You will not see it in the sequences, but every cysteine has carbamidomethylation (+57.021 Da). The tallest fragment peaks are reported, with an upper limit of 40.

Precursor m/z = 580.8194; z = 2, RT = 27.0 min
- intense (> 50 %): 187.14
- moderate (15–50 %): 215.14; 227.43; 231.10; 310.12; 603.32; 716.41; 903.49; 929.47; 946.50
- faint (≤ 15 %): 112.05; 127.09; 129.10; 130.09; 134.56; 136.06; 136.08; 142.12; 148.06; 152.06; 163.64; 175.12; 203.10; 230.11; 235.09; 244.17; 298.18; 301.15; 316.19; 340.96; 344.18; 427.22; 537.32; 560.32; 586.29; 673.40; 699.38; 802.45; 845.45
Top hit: TITELGEK[+43.0058]AR - 85%
PTMs: carbamylation on K8
Explained intensity: 58%
Bond coverage: 5 of 9
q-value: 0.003
Protein match: Dihydrolipoyllysine-residue succinyltransferase component of 2-oxoglutarate dehydrogenase complex, mitochondrial (DLST, P36957)
Residues: 346-355
Measured neutral mass: 1159.624 Da
Residues whose order the peaks leave open: T1-I2, G6-A9
Fragment ions: 175.12 (y1) | 187.14 (a2) | 203.10 (internal-TE-CO) | 215.14 (b2) | 231.10 (internal-TE) | 298.18 (b3-H2O) | 301.15 (internal-EK[+43.0058]) | 316.19 (b3) | 344.18 (internal-ITE) | 427.22 (b4-H2O) | 586.29 (y5-NH3) | 603.32 (y5) | 699.38 (y6-NH3) | 716.41 (y6) | 845.45 (y7) | 929.47 (y8-NH3) | 946.50 (y8)

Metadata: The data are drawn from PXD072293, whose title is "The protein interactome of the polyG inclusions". The sample was taken from Homo sapiens. Conditions of this sample: strain: HEK293T; material: cells; genotype: nuclear polyG-EGFP overexpression; treatment: transfection with polyG-EGFP plasmid; time: 48 hours post transfection; extract: purified sarcosyl-insoluble inclusion fraction. Protein cleavage by trypsin. For these measurements the instrument was timsTOF Pro and fragmentation was done by HCD.